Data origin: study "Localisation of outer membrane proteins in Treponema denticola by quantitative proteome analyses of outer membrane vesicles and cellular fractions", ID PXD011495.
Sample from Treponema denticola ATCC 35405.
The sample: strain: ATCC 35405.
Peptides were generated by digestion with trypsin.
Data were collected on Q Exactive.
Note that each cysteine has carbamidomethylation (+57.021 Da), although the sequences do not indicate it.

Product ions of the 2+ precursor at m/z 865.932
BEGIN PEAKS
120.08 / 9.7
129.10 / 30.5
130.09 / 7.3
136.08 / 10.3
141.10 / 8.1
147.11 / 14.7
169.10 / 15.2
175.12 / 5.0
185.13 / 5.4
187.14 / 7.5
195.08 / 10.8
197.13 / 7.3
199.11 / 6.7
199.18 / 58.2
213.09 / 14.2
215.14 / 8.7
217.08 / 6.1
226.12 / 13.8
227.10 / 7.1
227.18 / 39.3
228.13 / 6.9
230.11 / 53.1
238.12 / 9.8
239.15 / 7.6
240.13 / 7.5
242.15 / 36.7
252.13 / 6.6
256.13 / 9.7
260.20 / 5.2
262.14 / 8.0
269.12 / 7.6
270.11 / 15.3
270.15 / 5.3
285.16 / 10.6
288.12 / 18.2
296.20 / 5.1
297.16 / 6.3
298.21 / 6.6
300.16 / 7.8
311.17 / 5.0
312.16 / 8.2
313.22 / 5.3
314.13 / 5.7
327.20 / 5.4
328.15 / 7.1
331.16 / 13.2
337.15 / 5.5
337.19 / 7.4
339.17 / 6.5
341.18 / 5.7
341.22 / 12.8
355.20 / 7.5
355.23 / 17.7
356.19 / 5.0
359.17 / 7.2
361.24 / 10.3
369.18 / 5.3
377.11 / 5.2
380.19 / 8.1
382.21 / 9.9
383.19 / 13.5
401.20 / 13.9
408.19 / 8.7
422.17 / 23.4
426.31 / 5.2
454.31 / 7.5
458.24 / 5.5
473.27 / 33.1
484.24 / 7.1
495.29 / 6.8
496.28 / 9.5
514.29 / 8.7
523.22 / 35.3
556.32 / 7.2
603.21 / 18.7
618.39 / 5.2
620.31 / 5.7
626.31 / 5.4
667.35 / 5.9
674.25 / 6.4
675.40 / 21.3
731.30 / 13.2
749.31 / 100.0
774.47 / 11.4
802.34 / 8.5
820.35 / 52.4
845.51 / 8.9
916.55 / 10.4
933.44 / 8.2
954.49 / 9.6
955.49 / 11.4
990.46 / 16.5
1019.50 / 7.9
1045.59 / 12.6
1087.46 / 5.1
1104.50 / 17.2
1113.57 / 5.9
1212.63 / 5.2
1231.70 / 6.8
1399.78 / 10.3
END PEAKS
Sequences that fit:
1. IIADTLNGIAPETCDK | almost certain
Chemical formula: C73H123N19O27S
Bonds covered: 12 of 15
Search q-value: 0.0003
Protein match: Arginine--tRNA ligase (argS, Q73P28)
Position in protein: 11-26
Order taken from the database: D4-T5, P11-E12
Annotation:
| m/z | ion |
|---|---|
| 129.10 | y(1)-H2O |
| 130.09 | y(1)-NH3 |
| 147.11 | y(1) |
| 199.18 | a(2) |
| 227.18 | b(2) |
| 242.15 | internal GIA |
| 262.14 | y(2) |
| 270.11 | internal ADT-H2O |
| 285.16 | internal LNG |
| 288.12 | internal ADT |
| 298.21 | b(3) |
| 300.16 | internal IAD |
| 328.15 | internal PET |
| 356.19 | internal NGIA |
| 377.11 | internal TCD |
| 401.20 | internal IADT |
| 422.17 | y(3) |
| 496.28 | b(5)-H2O |
| 514.29 | b(5) |
| 523.22 | y(4) |
| 603.21 | internal PETCD |
| 731.30 | y(6)-H2O |
| 749.31 | y(6) |
| 802.34 | y(7)-H2O |
| 820.35 | y(7) |
| 933.44 | y(8) |
| 990.46 | y(9) |
| 1104.50 | y(10) |